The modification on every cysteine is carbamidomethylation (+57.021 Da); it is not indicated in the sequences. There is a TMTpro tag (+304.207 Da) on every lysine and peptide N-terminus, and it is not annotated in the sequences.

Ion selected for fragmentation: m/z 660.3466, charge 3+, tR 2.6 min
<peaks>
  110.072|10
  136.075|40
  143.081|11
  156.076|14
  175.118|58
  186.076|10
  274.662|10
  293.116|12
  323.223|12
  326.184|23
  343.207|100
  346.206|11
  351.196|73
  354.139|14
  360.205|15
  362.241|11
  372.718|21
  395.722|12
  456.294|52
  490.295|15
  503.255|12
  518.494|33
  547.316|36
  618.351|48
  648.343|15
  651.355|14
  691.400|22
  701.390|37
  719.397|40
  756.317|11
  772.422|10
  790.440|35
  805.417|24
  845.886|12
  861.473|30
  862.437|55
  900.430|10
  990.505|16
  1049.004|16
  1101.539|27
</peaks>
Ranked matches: {"GQGATAAQQGGYEIPAR": "very high"}
PTMs: only the fixed ones
Formula: C78[13C]7H136N24[15N]2O28
Precursor mass error: -0.7 ppm
Intensity explained: 67%
Cleavages seen: 13 of 16
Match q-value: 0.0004
Source protein: Kinesin light chain 4 (KLC4, Q9NSK0)
Protein's organism: Homo sapiens
Observed mass: 1978.018 Da
Annotated peaks: 136.075 [Y immonium], 143.081 [int. AA], 175.118 [y1], 326.184 [y3-NH3], 343.207 [y3], 362.241 [b1], 456.294 [y4], 490.295 [b2], 547.316 [b3], 618.351 [b4], 691.400 [a5], 701.390 [b5-H2O], 719.397 [b5], 772.422 [b6-H2O], 790.440 [b6], 805.417 [y7], 861.473 [b7], 862.437 [y8], 990.505 [y9], 1101.539 [y10-NH3]

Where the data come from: The sample was sourced from Homo sapiens. Sample details: run type: fraction series; material: spinal cord tissue; extract: high-pH reversed-phase peptide fraction; fraction: 54. Digestion enzyme: trypsin. Spectra were recorded on Orbitrap Astral using HCD fragmentation.